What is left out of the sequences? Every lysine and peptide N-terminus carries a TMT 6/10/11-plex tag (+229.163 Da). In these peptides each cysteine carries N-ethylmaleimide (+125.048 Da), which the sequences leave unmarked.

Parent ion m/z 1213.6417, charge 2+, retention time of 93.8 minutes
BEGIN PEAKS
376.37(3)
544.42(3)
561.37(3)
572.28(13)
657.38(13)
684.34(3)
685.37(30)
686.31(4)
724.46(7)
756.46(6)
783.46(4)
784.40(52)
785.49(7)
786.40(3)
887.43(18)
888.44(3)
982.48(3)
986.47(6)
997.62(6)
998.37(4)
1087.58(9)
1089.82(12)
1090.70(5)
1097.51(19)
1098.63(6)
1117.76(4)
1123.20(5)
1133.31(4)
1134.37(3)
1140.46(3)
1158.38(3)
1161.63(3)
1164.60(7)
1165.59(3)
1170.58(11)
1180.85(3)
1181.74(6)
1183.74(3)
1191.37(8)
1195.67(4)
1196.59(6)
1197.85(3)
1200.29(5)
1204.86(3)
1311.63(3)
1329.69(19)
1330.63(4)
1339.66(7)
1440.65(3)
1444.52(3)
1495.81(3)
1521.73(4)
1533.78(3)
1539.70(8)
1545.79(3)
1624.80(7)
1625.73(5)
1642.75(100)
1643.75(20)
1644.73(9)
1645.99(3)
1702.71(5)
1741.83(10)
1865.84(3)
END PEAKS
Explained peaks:
ion	m/z
y1	376.37
y3	561.37
y4	724.46
y5	887.43
y6	986.47
y7	1087.58
y9	1329.69
y11	1545.79
y12	1642.75
y13	1741.83
b2	572.28
b3	685.37
b4	784.40
b6	982.48
b7	1097.51
b9	1339.66
b10	1440.65
b11	1539.70
b12	1702.71
b13	1865.84
y12-H2O	1624.80
b11-H2O	1521.73
a3	657.38
a4	756.46
b3 isotope	686.31
b4 isotope	785.49
y5 isotope	888.44
b7 isotope	1098.63
y9 isotope	1330.63
y12 isotope	1643.75
Top hit: CNLVPTDEITVYYNAK (firm, 99%)
Modifications: only the fixed ones; Elemental formula: C104[13C]8H174N22[15N]2O33S; Calculated monoisotopic mass: 2425.2605 Da; Matched intensity: 72%; Bonds covered: 12 of 15; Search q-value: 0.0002; Protein: Isoleucine--tRNA ligase, cytoplasmic (Iars1, Q8BU30); Protein's organism: Mus musculus; Observed mass: 2425.269 Da; Order not fixed by the main ion series: C1-N2, E8-I9, N14-A15

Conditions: Organism of origin: Mus musculus. The digest was prepared with trypsin. Instrument used: LTQ Orbitrap Velos. Fragmentation used: CID. Fragments were measured at unit resolution, so match them within 0.5 m/z.